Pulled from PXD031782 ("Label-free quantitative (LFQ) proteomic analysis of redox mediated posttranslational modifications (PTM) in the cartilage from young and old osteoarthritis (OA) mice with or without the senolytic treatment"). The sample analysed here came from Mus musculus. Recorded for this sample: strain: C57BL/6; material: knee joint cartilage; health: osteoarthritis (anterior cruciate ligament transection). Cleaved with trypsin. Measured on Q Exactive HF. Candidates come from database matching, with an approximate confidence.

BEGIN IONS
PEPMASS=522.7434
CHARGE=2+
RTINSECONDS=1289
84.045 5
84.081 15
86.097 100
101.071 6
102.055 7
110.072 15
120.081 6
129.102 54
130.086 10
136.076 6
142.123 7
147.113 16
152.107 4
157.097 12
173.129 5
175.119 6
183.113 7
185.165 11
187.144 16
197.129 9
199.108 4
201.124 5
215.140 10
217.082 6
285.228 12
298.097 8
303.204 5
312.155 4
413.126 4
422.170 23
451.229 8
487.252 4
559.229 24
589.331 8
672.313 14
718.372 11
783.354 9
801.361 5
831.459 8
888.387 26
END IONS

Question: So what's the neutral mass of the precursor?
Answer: Neutral mass: 1043.472 Da; formula: (m/z − 1.00728) × 2.

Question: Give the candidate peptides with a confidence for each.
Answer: (+43.01)-LSELHC(+57.02)DK
Certainty: 90%

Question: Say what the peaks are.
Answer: {"84.045": "imm(E-H2O)", "84.081": "imm(K-NH3)", "86.097": "imm(L/I)", "102.055": "imm(E)", "110.072": "imm(H)", "129.102": "a1", "130.086": "y1-NH3", "147.113": "y1", "157.097": "b1", "217.082": "int SE", "298.097": "int HC(+57.02)", "413.126": "int HC(+57.02)D", "422.170": "y3", "559.229": "y4", "672.313": "y5", "801.361": "y6", "888.387": "y7"}

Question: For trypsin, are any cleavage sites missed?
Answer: None present.